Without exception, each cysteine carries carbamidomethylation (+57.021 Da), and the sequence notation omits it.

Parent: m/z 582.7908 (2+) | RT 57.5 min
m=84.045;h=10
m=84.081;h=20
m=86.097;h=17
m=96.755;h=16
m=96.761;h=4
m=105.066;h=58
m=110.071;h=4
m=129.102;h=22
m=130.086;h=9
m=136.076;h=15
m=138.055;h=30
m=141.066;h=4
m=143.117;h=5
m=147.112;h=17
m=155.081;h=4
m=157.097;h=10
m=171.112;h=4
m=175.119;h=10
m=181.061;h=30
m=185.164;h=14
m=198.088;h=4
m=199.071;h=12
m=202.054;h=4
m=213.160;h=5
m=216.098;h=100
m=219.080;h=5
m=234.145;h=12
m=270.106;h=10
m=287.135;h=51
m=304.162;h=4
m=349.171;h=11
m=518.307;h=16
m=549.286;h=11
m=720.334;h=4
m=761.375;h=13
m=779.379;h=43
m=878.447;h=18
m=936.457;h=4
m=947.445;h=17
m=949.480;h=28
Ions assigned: 84.045 immonium E-H2O, 84.081 immonium K-NH3, 86.097 immonium L/I, 129.102 y1-H2O, 130.086 y1-NH3, 143.117 internal AV-CO, 147.112 y1, 171.112 internal AV, 198.088 b2-H2O, 199.071 b2-NH3, 216.098 b2, 234.145 y2, 270.106 b3-NH3, 287.135 b3, 349.171 y3, 549.286 y5, 761.375 y7-H2O, 779.379 y7, 878.447 y8, 949.480 y9
Sequence: SQAVTESIDSK (confident)
Modifications: none
Theoretical neutral mass: 1163.5670 Da
Share of listed intensity explained: 62%
Backbone bonds with an ion: 7 of 10
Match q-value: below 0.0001
Measured neutral mass: 1163.567 Da
Residues the ladder does not order: S1-Q2, T5-E6, S7-I8

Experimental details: The sample was obtained from Trichoplax sp. H2. Sample conditions: material: whole animals. Cleaved with trypsin. These are HCD spectra acquired on Q Exactive.